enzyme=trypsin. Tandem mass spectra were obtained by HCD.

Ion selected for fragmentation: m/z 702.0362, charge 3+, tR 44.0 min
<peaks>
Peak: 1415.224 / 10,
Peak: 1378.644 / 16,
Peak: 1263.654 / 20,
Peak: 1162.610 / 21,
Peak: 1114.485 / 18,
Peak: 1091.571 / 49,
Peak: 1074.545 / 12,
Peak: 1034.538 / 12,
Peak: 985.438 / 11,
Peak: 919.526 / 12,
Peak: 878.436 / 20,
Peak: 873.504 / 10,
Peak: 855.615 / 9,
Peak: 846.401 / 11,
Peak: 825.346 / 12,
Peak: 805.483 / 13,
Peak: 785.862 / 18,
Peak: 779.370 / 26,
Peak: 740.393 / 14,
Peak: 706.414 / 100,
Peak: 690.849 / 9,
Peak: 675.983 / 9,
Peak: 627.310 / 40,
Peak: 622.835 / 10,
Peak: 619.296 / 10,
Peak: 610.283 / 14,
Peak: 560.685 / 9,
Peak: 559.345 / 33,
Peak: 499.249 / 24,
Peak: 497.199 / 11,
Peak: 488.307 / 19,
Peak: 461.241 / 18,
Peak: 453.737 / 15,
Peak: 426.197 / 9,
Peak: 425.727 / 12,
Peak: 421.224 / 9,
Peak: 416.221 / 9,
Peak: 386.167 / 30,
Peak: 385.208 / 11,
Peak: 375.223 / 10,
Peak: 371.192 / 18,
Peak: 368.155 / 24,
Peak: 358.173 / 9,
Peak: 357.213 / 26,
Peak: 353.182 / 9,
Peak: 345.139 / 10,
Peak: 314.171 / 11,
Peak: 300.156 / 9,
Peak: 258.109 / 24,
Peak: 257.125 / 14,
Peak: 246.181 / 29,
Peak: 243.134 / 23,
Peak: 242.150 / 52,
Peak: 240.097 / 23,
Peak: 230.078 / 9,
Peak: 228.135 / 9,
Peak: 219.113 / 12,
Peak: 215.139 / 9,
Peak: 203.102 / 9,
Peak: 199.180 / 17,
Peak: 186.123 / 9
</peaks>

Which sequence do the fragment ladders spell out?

The uncharged mass of the precursor at m/z 702.0362 (3+) is 2103.087 Da.

From a start of water plus a proton (19.018), the y ions read from the C-terminal end:
y2 246.181: +227.163 = a gap consistent with K + V
y3 375.223: +129.042 = E
y4 488.307: +113.084 = L/I
y5 559.345: +71.038 = A
y6 706.414: +147.069 = F
y7 805.483: +99.069 = V
y8 919.526: +114.043 = N
y10 1091.571: +172.045 = a gap consistent with D + G
y11 1162.610: +71.039 = A
y12 1263.654: +101.044 = T
The last y ion falls 840.44 short of MH+, which corresponds to a gap that this step does not resolve

b ions: N-terminus first, starting mass one proton (1.007):
b2 242.150: +241.143 = a gap consistent with L/I + Q
b3 371.192: +129.042 = E
b4 499.249: +128.057 = Q
b5 627.310: +128.061 = Q
b6 740.393: +113.083 = L/I

Between the cleavages of b 740.393 and y 1263.654, by the precursor mass: 101.05 = T

The steps fix [241.143]EQQLTTA[172.045]NVFALE[227.163], where a mass stands for residues that they leave open. L stands for leucine or isoleucine, which have the same mass.

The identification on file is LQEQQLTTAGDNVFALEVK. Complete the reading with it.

LQ accounts for the 241.143 gap (calc. 241.143).
GD accounts for the 172.045 gap (calc. 172.048).
VK accounts for the 227.163 gap (calc. 227.163).
Whole peptide: calculated 2103.085 Da, measured 2103.087.

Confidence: confident
Fragment assignments: internal-TT (203.10), internal-LT (215.14), internal-FA (219.11), internal-DN (230.08), internal-QE-H2O (240.10), b2 (242.15), internal-LE (243.13), y2 (246.18), internal-QQ (257.13), internal-QE (258.11), internal-ALE (314.17), internal-TAGD (345.14), b3-H2O (353.18), y3-H2O (357.21), internal-QEQ-H2O (368.16), b3 (371.19), y3 (375.22), internal-QEQ (386.17), internal-FALE (461.24), y4 (488.31), b4 (499.25), y5 (559.35), b5-NH3 (610.28), b5 (627.31), y6 (706.41), b6 (740.39), y7 (805.48), y8 (919.53), y10-NH3 (1074.55), y10 (1091.57), y11 (1162.61), y12 (1263.65)